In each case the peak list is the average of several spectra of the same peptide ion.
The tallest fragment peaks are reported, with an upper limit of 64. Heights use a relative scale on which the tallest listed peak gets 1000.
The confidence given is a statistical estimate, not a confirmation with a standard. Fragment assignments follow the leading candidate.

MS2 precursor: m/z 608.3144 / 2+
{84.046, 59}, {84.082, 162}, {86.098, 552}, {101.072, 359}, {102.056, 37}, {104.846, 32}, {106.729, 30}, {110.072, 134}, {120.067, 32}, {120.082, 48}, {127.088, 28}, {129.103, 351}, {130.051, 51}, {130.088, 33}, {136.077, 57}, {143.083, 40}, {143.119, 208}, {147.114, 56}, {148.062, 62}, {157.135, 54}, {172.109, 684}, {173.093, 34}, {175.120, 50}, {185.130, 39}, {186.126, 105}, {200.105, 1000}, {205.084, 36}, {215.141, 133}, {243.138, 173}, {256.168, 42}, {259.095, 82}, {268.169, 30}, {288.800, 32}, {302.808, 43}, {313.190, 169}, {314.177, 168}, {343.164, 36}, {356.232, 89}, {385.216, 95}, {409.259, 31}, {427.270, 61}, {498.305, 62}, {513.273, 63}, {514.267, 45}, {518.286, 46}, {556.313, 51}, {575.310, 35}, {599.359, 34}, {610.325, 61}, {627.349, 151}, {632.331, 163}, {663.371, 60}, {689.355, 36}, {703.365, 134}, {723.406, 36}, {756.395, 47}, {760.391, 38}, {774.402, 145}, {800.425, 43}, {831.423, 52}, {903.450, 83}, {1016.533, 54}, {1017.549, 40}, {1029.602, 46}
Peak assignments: 148.062 = y1 +E, 518.286 = y4 +KIE, 575.310 = y5 +G, 632.331 = y6 +G, 703.365 = y7 +A, 774.402 = y8 +A, 903.450 = y9 +E, 1016.533 = y10 +I, 200.105 = b2 +[Carbamidomethyl]-AA, 313.190 = b3 +I, 513.273 = b5 +EA, 130.051 = y1-H2O, 259.095 = y2-H2O, 756.395 = y8-H2O, 101.072 = a1, 172.109 = a2, 143.083 = int AA, 157.135 = int AI-CO, 185.130 = int AI, 186.126 = int GK, 215.141 = int IE-CO, 243.138 = int IE, 314.177 = int AIE, 356.232 = int GGKI, 385.216 = int AIEA, 84.046 = immonium E-H2O, 84.082 = immonium K-NH3, 86.098 = immonium L/I, 102.056 = immonium E, 1017.549 = y10 M+1
Peptide: [Carbamidomethyl]-AAIEAAGGKIEE, probability 99%
Modified residues: carbamidomethylation on the N-terminus; Protein: Large ribosomal subunit protein uL15 (rplO, P02413)

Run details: The sample is from Escherichia coli. Fragmentation | HCD.